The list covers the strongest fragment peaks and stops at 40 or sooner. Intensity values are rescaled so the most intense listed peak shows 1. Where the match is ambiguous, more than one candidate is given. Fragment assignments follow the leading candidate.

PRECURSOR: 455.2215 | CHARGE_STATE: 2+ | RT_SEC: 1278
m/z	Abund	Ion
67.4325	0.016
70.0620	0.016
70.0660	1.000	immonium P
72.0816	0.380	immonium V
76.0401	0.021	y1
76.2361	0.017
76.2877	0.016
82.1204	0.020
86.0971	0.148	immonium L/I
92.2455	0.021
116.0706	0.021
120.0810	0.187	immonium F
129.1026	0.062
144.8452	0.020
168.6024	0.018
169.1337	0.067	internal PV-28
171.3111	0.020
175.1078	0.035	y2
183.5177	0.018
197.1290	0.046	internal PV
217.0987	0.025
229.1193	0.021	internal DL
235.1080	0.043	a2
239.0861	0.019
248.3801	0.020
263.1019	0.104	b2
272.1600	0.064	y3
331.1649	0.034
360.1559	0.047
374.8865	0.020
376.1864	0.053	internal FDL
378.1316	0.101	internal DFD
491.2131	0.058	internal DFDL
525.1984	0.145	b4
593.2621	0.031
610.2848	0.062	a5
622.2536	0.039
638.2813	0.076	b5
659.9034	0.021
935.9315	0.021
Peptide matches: {"FDFDLPVG": 0.95}
Modified residues: none
Theoretical neutral mass: 908.4280 Da
Mass error: +0.5 ppm
Explained intensity: 83%
Residues whose order the peaks leave open: F1-D2, F3-D4

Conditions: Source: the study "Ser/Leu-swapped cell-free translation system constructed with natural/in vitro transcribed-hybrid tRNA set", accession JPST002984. E. coli reconstituted cell-free translation (37 °C, 3 h) with 500 µM Asp; products analysed by LC-MS/MS on a Q Exactive with ESI and a 12 cm column at room temperature, acetic acid mobile phase. The sample: organism: none (cell-free translation system, Escherichia coli components); material: cell-free translation products (peptides). Digestion protease: trypsin. The fragmentation method was HCD, and the measurements were made on Q Exactive.